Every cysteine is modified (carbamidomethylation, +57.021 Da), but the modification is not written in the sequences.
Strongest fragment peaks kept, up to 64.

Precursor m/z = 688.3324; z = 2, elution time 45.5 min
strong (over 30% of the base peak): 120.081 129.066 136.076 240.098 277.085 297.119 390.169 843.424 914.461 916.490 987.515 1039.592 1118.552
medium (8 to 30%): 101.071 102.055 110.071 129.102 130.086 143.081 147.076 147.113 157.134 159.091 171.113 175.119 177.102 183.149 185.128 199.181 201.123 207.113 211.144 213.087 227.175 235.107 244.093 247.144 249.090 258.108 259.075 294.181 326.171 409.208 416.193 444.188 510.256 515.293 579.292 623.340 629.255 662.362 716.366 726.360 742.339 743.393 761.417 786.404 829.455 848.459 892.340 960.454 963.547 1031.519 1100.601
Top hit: EQGFAGYLTDFK, firm, 99%
Mods: none
Formula: C64H90N14O20
Theoretical neutral mass: 1374.6456 Da
Share of listed intensity explained: 42%
Bond coverage: 9 of 11
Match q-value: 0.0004
Order not fixed by the main ion series: E1-Q2, G3-F4
Ions assigned:
  101.071 imm(Q)
  102.055 a1
  120.081 imm(F)
  129.102 y1-18
  130.086 y1-17
  136.076 imm(Y)
  147.113 y1
  240.098 b2-18
  258.108 b2
  294.181 y2
  297.119 b3-18
  409.208 y3
  444.188 b4-18
  510.256 y4
  623.340 y5
  786.404 y6
  843.424 y7
  914.461 y8
  1118.552 y10

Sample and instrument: The peptides come from proteins digested with trypsin. Acquisition details: instrument Orbitrap Exploris 480, fragmentation HCD.